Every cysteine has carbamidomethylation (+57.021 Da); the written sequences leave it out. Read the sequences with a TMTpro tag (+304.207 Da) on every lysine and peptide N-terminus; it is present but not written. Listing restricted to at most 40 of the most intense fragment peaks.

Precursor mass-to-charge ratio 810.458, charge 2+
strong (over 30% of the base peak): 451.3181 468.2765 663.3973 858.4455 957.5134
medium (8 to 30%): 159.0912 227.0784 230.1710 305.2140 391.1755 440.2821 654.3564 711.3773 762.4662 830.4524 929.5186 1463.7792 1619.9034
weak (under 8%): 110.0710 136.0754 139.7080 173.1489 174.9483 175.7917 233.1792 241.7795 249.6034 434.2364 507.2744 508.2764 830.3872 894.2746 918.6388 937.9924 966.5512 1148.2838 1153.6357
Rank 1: YWGFVPDK (99%)
PTMs: only the fixed ones | Backbone bonds with an ion: 6 of 7 | Precursor neutral mass: 1618.901 Da | Order not shown by the fragments: P6-D7
Ions assigned: 451.3181 [y1 +K], 663.3973 [y3 +PD], 762.4662 [y4 +V], 966.5512 [y6 +GF], 468.2765 [b1 +Y], 654.3564 [b2 +W], 711.3773 [b3 +G], 858.4455 [b4 +F], 957.5134 [b5 +V], 440.2821 [a1], 830.4524 [a4], 929.5186 [a5], 1619.9034 [precursor], 391.1755 [int(WGF)], 136.0754 [immonium Y], 159.0912 [immonium W], 305.2140 [tag ion]

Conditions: enzyme=trypsin. Mass spectrometer used: Orbitrap Exploris 480. Charge deconvolution was applied to those fragments whose charge was readable.